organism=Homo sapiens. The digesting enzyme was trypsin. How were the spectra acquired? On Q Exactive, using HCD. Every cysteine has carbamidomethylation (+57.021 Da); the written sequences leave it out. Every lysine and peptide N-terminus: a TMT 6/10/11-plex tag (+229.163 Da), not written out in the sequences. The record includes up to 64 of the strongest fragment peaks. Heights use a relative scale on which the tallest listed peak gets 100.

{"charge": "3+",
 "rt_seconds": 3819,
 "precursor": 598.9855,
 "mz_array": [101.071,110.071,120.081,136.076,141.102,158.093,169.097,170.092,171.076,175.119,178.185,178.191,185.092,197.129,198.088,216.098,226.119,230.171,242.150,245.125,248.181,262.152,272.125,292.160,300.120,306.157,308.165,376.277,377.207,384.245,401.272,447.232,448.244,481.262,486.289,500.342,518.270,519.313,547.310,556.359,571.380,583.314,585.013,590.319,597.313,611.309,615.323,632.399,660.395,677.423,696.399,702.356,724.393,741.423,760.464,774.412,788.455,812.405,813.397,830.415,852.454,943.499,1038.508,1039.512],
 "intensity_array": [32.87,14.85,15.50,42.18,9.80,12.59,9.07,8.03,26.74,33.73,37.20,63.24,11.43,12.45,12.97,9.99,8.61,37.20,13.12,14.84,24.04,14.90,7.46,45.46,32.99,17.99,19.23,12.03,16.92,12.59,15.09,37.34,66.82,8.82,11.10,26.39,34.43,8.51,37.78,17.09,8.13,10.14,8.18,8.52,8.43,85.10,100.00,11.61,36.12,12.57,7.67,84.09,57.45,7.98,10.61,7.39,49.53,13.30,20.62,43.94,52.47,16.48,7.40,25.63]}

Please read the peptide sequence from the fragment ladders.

Precursor m/z 598.9855 at 3+ works out to 1793.935 Da neutral mass.

y series, C-terminal residue first, counted from water plus a proton (19.018):
y1 175.119: +156.101 = R
y2 262.152: +87.033 = S
y4 447.232: +185.080 = a gap, perhaps A + N, or G + Q
y5 518.270: +71.038 = A
y6 615.323: +97.053 = P
y7 702.356: +87.033 = S
y8 830.415: +128.059 = Q
y9 943.499: +113.084 = L/I
MH+ - last y ion: 851.44 = an unassigned stretch

Stepping through the b ions from the N-terminus, beginning from a proton (1.007):
b1 377.207: +376.200 = M(+15.99) with the terminal +229.16
b2 448.244: +71.037 = A
b3 611.309: +163.065 = Y
b4 724.393: +113.084 = L/I
b5 852.454: +128.061 = Q

So far the sequence reads M[Oxidation]AYLQLQSPA[185.080 Da]SR, with masses in place of the unread parts. L = Leu or Ile.

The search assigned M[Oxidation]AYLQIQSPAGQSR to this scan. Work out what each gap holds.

GQ weighs 185.080, for the gap of 185.080.
Total: 1793.930 Da calculated, 1793.935 Da from the precursor.

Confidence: confident, 99%
Annotated peaks: 175.119 -> y1+, 262.152 -> y2+, 447.232 -> y4+, 518.270 -> y5+, 615.323 -> y6+, 308.165 -> y6++, 702.356 -> y7+, 830.415 -> y8+, 943.499 -> y9+, 377.207 -> b1+, 448.244 -> b2+, 611.309 -> b3+, 724.393 -> b4+, 852.454 -> b5+, 158.093 -> y1-NH3+, 245.125 -> y2-NH3+, 597.313 -> y6-H2O+, 812.405 -> y8-H2O+, 384.245 -> b2-CH4SO+, 547.310 -> b3-CH4SO+, 660.395 -> b4-CH4SO+, 788.455 -> b5-CH4SO+, 583.314 -> a3+, 696.399 -> a4+, 141.102 -> int. PA-CO, 169.097 -> int. PA, 185.092 -> int. SP, 198.088 -> int. QS-H2O, 216.098 -> int. QS, 226.119 -> int. PAG, 242.150 -> int. LQ, 101.071 -> immonium Q, 136.076 -> immonium Y, 230.171 -> cleaved tag